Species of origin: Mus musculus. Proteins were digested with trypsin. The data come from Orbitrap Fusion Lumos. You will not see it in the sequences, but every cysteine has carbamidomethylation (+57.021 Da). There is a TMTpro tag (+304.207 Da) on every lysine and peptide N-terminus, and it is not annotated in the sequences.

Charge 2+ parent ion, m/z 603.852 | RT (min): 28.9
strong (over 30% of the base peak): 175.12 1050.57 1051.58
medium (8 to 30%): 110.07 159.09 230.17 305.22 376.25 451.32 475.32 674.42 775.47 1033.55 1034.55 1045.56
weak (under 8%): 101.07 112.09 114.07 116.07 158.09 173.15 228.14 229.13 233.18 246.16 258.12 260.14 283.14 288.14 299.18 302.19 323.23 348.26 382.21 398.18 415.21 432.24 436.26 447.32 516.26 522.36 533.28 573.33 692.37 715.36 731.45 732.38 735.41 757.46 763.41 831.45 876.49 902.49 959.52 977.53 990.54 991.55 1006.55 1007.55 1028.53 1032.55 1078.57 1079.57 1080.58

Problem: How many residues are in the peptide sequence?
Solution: 8 residues in total.

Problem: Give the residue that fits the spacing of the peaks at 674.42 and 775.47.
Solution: Delta = 101.05; match: threonine (T) (residue mass 101.05).

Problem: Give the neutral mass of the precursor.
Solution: A neutral mass of 1205.689 Da follows from (m/z − 1.00728) × 2.

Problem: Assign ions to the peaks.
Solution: {"175.12": "y1 +R", "246.16": "y2 +A", "432.24": "y3 +W", "533.28": "y4 +T", "732.38": "y6 +QA", "831.45": "y7 +V", "376.25": "b1 +A", "475.32": "b2 +V", "674.42": "b4 +QA", "775.47": "b5 +T", "158.09": "y1-NH3", "229.13": "y2-NH3", "415.21": "y3-NH3", "516.26": "y4-NH3", "715.36": "y6-NH3", "757.46": "b5-H2O", "348.26": "a1", "447.32": "a2", "299.18": "int VQA", "101.07": "imm. Q", "112.09": "imm. R-NH3", "159.09": "imm. W", "305.22": "whole tag"}

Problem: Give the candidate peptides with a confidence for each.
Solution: AVQATWAR, probability 99%

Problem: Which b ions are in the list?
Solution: b1, b2, b4 and b5.

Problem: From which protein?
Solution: Cytoglobin (Cygb, Q9CX80), residues 26 to 33.

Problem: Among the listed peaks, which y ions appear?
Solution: y1, y2, y3, y4, y6 and y7.